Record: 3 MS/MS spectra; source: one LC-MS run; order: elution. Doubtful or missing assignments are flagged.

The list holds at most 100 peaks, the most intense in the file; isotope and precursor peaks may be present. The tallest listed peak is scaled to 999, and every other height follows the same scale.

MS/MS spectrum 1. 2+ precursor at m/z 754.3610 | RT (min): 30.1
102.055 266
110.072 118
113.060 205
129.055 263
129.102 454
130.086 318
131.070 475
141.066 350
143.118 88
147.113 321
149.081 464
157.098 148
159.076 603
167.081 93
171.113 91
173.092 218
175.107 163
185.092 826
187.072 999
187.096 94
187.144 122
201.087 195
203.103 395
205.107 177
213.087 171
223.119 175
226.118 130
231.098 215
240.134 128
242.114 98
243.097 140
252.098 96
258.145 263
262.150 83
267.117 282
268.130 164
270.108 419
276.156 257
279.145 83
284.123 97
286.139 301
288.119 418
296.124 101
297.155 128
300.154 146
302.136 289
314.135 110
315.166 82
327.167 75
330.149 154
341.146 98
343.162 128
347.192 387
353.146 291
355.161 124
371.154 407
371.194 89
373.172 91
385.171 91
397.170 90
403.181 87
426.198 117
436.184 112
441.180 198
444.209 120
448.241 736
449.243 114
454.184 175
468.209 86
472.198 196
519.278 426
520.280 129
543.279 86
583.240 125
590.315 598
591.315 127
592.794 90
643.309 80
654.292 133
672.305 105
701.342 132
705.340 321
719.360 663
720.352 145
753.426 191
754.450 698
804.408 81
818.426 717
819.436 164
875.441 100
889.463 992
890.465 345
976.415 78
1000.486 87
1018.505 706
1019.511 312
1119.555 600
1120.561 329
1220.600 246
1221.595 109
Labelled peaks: no assignments
Sequence: none found

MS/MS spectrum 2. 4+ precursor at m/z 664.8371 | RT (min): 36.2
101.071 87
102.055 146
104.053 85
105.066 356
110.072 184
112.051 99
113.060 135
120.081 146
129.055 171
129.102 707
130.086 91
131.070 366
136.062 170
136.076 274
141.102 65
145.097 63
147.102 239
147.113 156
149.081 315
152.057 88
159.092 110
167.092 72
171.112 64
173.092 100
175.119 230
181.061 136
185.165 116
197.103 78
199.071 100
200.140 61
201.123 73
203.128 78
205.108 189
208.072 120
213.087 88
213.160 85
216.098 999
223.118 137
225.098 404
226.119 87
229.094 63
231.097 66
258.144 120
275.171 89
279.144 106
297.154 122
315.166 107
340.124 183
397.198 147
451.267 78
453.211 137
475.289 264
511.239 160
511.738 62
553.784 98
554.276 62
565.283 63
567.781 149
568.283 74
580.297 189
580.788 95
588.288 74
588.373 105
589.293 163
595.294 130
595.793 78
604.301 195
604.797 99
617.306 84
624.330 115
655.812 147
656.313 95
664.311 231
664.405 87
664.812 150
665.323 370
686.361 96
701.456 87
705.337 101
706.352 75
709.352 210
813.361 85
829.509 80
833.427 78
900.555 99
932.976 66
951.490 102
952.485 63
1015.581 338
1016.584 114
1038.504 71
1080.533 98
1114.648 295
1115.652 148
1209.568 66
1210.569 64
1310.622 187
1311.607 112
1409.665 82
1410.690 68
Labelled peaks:
- y1, 175.119
- y3, 451.267
- y5, 709.352
- y7, 951.490
- y8, 1080.533
- y9, 1209.568
- y10, 1310.622
- y10++, 655.812
- y11, 1409.665
- y11++, 705.337
- y18++, 1038.504
- b2, 225.098
- b3, 340.124
- b4, 453.211
- b7++, 397.198
- b10++, 511.239
- b11++, 567.781
- b12++, 624.330
- a2, 197.103
- GGN internal, 229.094
- imm(E), 102.055
- imm(H), 110.072
- imm(Y), 136.076
- b10++ isotope, 511.738
- b11++ isotope, 568.283
- y10++ isotope, 656.313
- y7 isotope, 952.485
- y9 isotope, 1210.569
Sequence: SHDLKPN[Deamidated]GGNILVTEENKEEYIR (80%); alternatively SHDLKPNGGN[Deamidated]ILVTEENKEEYIR (15%)
Same sequence; the site is what is uncertain.
Species: Homo sapiens

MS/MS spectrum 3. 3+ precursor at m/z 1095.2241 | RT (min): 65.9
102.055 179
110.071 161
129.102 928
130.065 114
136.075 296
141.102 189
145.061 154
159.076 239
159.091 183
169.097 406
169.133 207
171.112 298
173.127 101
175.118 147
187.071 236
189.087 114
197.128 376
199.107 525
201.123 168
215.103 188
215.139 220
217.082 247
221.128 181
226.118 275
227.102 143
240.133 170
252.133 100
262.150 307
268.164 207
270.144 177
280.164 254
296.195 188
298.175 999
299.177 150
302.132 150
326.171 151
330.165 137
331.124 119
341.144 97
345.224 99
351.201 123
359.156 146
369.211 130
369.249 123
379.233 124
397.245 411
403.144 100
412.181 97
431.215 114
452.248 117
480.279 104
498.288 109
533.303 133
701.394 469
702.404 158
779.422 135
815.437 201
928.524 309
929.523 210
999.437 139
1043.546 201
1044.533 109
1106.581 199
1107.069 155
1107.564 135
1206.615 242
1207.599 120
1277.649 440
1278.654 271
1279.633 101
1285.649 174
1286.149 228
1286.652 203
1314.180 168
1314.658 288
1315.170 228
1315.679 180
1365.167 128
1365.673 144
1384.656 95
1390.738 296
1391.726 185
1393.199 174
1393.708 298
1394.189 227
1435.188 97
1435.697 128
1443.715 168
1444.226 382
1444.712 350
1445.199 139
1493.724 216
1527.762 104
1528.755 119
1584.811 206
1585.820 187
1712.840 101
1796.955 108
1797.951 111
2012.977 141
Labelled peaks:
- y1, 175.118
- y3, 345.224
- y5, 533.303
- y7, 701.394
- y7++, 351.201
- y8, 815.437
- y9, 928.524
- y10, 1043.546
- y11, 1206.615
- y12, 1277.649
- y13, 1390.738
- y14, 1527.762
- y15, 1584.811
- y16, 1712.840
- y21++, 1106.581
- y24++, 1285.649
- y25++, 1314.180
- y27++, 1393.199
- y28++, 1443.715
- b2, 199.107
- b3, 298.175
- b4, 397.245
- b5, 498.288
- y28-NH3++, 1435.188
- b3-H2O, 280.164
- b4-H2O, 379.233
- b5-H2O, 480.279
- a2, 171.112
- a4, 369.249
- PA-CO internal, 141.102
- TG internal, 159.076
- PA internal, 169.097
- PV-CO internal, 169.133
- VT-CO internal, 173.127
- GE internal, 187.071
- ST internal, 189.087
- PV internal, 197.128
- VT internal, 201.123
- PVV internal, 296.195
- imm(E), 102.055
- imm(H), 110.071
- imm(Y), 136.075
- b3 isotope, 299.177
- y7 isotope, 702.404
- y9 isotope, 929.523
- y12 isotope, 1278.654
- y24++ isotope, 1286.149
- y24++ 2nd isotope, 1286.652
- y27++ isotope, 1393.708
- y28-NH3++ isotope, 1435.697
- y28++ isotope, 1444.226
- y14 isotope, 1528.755
- y15 isotope, 1585.820
Sequence: TPVVTGTGPNFSLGELQGHLAYDLNPASTGLR with an M+1 precursor (80%); alternatively TPVVTGTGPN[Deamidated]FSLGELQGHLAYDLNPASTGLR (10%)
Species: Homo sapiens

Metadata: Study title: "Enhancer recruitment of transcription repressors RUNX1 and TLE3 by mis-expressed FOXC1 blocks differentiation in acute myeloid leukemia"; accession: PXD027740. Species of origin: Homo sapiens. Recorded for this sample: strain: Fujioka; material: cultured cells, crosslinked nuclear lysate; clinical group: acute myeloid leukemia; treatment: FOXC1 antibody pull-down; extract: RIME immunoprecipitate. For digestion, trypsin was used. Instrument: Q Exactive, HCD.